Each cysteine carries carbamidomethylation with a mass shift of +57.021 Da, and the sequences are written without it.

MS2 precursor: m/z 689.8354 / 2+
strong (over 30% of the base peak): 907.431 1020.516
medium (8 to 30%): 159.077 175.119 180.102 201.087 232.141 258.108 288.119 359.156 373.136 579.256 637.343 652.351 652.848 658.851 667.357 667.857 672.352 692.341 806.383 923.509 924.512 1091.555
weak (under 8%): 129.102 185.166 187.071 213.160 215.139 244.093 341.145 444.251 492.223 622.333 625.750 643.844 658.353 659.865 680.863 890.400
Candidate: TGEAITNLSMEGR
Confidence: 0.99
Not ruled out: none close
Modifications: none
Precursor mass error: +0.3 ppm
Share of listed intensity explained: 64%
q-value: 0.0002
Measured neutral mass: 1377.656 Da
Termini: one end was not made by the enzyme
Order not shown by the fragments: T1-G2, M10-E11
Ion assignments: b2 at 159.08 | y1 at 175.12 | int(GE) at 187.07 | int(EA) at 201.09 | int(IT) at 215.14 | y2 at 232.14 | int(GEA) at 258.11 | b3 at 288.12 | b4-H2O at 341.15 | b4 at 359.16 | y4 at 492.22 | y5 at 579.26 | y6 at 692.34 | y7 at 806.38 | y8-NH3 at 890.40 | y8 at 907.43 | y9 at 1020.52 | y10 at 1091.56

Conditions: Organism(s): Moorella thermoacetica ATCC 39073. The protein sample was treated with trypsin for digestion. The measurements used Orbitrap Fusion Lumos as the mass spectrometer and HCD for fragmentation.